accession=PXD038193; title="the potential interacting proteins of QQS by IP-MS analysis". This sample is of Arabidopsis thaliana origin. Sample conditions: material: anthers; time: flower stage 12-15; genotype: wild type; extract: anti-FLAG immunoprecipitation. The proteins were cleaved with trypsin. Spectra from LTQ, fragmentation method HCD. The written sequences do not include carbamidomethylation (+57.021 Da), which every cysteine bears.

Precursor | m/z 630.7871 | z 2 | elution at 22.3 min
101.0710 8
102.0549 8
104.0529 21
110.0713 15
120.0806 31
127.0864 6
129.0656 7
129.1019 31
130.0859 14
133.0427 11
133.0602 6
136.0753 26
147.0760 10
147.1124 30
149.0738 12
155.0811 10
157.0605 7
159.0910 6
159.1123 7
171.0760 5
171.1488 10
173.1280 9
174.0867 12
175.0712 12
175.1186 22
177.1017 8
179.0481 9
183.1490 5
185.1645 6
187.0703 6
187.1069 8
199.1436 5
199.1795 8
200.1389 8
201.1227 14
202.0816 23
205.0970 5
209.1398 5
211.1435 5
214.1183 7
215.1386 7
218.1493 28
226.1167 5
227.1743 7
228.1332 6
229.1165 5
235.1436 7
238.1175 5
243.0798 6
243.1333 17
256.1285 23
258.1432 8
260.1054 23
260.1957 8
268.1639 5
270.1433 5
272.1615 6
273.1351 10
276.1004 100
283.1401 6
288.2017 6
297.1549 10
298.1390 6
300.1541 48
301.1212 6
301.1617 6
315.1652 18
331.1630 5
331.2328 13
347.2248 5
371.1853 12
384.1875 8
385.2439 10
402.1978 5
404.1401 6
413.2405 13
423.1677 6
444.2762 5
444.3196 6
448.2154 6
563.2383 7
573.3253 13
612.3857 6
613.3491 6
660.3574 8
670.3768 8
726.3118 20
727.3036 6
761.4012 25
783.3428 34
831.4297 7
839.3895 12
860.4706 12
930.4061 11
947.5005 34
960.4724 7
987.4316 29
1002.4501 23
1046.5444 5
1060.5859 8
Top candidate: SSVGFGGSCFQK, probability 99%
Molecular formula: C54H81N15O18S | Monoisotopic mass: 1259.5605 Da | Precursor error: -0.7 ppm | Bonds covered: 6 of 11 | Measured neutral mass: 1259.560 Da | Order taken from the database: G7-Q11
Annotation:
101.0710	Imm-Q
120.0806	Imm-F
129.1019	y1-H2O
130.0859	y1-NH3
133.0427	Imm-C(cam)
147.0760	a2
147.1124	y1
157.0605	b2-H2O
175.0712	b2
256.1285	b3-H2O
258.1432	y2-NH3
331.1630	b4
726.3118	y6
783.3428	y7
930.4061	y8
987.4316	y9